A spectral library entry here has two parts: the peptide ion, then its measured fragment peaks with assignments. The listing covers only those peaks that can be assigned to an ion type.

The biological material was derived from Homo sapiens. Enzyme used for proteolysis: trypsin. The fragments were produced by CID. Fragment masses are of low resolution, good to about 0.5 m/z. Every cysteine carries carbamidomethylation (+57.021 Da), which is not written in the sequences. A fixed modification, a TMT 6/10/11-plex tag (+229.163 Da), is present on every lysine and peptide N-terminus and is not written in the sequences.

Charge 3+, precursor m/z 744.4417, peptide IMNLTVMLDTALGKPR
(486.44 999) <y7++>
(573.43 102) <b8++>
(588.37 136) <b3>
(600.47 116) <y9++>
(665.98 184) <y10++>
(686.41 251) <y4>
(765.96 154) <y12++>
(799.54 285) <y5>
(800.56 99) <y5 isotope>
(802.37 247) <b5 or b13++>
(870.61 136) <y6>
(879.61 191) <y14++>
(901.51 308) <b6>
(902.53 153) <b6 isotope>
(944.97 435) <y15++>
(971.64 173) <y7>
(980.68 374) <b14++>
(1032.57 192) <b7>
(1033.55 149) <b7 isotope>
(1086.66 149) <y8>
(1260.62 237) <b9>
(1261.60 139) <b9 isotope>
How sure: near certain

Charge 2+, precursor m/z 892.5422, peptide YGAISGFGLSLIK
(376.31 921) <y1>
(377.39 199) <y1 isotope>
(393.29 265) <b1>
(450.40 343) <b2>
(489.32 406) <y2>
(493.34 271) <a3>
(521.33 999) <b3>
(522.31 454) <b3 isotope>
(602.43 322) <y3>
(606.44 261) <a4>
(634.37 739) <b4>
(689.49 543) <y4>
(721.45 581) <b5>
(722.42 355) <b5 isotope>
(778.35 329) <b6>
(859.57 726) <y6>
(897.53 196) <a7>
(925.41 340) <b7>
(982.50 448) <b8>
(1006.64 255) <y7>
(1063.63 435) <y8>
(1095.59 440) <b9>
(1150.63 913) <y9>
(1182.56 234) <b10>
(1263.70 194) <y10>
(1391.73 259) <y12>
(1408.77 268) <b12>
How sure: near certain

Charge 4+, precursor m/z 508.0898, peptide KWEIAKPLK
(376.31 528) <y1>
(377.40 121) <y1 isotope>
(451.98 999) <b3++>
(482.20 731) <b6+++>
(489.39 143) <y2>
(499.56 697) <b4-H2O++ or y5-NH3++>
(564.60 763) <y6++>
(586.44 822) <y3>
(722.12 583) <y8++>
How sure: near certain

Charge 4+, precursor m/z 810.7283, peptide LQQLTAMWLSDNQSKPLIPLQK
(357.85 211) <y4++>
(376.25 59) <y1>
(504.33 79) <y2>
(505.51 28) <y2 isotope>
(519.63 125) <y7++>
(601.47 143) <b8++>
(617.49 42) <y3>
(658.00 131) <b9++>
(714.49 940) <y4>
(715.48 258) <y4 isotope>
(741.64 106) <y9++>
(827.68 51) <y5>
(880.10 334) <b13++>
(884.52 44) <b6>
(923.56 132) <b14++ or y6-NH3>
(963.70 97) <y13++>
(1015.57 95) <b7>
(1016.59 41) <b7 isotope>
(1037.65 277) <y7>
(1038.62 119) <y7 isotope>
(1093.29 93) <b15-H2O++>
(1102.23 999) <b15++>
(1201.58 37) <b8>
(1263.91 554) <b18++>
(1314.73 35) <b9>
How sure: near certain

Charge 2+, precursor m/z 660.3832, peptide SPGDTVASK
(289.23 45) <a1>
(317.22 194) <b1>
(376.32 129) <y1>
(463.30 129) <y2>
(502.30 102) <y8++>
(534.37 169) <y3>
(586.35 551) <b4>
(587.36 120) <b4 isotope>
(633.45 85) <y4>
(651.53 999) <prec-H2O++>
(734.50 658) <y5>
(735.47 134) <y5 isotope>
(849.51 69) <y6>
(857.52 57) <b7>
(944.50 52) <b8>
(1003.57 545) <y8>
(1004.56 199) <y8 isotope>
How sure: near certain